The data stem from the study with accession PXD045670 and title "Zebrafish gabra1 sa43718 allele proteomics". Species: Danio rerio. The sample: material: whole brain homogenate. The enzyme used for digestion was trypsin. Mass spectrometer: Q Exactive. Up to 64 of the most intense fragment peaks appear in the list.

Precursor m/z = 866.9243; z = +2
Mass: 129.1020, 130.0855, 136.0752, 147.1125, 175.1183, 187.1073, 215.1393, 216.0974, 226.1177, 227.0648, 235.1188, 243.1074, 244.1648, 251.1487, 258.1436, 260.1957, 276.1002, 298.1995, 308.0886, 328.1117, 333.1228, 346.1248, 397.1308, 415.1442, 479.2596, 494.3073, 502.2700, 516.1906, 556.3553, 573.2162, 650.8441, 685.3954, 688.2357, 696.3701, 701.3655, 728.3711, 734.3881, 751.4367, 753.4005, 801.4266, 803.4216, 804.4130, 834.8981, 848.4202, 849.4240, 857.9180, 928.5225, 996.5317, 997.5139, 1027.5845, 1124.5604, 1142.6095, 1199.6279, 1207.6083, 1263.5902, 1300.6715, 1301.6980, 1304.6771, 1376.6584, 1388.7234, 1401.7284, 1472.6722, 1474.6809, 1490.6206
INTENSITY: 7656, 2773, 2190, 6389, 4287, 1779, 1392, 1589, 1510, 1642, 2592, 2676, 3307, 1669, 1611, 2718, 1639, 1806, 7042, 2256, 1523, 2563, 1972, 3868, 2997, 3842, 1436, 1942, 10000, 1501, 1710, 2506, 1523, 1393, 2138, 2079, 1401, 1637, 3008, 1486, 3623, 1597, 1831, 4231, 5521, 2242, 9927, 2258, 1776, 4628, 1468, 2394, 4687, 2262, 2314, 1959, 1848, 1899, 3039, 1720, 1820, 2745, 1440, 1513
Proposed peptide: (+42.01)-SDTSTGDVGSVEPGVRK
Certainty: 99%
Monoisotopic mass: 1731.8275 Da
Matched intensity: 41%
Bonds covered: 9 of 16
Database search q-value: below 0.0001
Protein match: Scaffold attachment factor B1 isoform X1 (safb, A0AC58IDS4)
Residues: 35-51
Species: Danio rerio
Neutral mass: 1731.834 Da
Fragment matches:
556.3553 y5
928.5225 y9
129.1020 y1-H2O
147.1125 y1
1199.6279 y12
1027.5845 y10
415.1442 b4-H2O
130.0855 y1-NH3
346.1248 b3
685.3954 y6
1142.6095 y11
328.1117 b3-H2O
857.9180 precursor-H2O²⁺
1300.6715 y13
516.1906 b5-H2O
650.8441 y13²⁺
227.0648 b2-H2O
688.2357 b7-H2O
573.2162 b6-H2O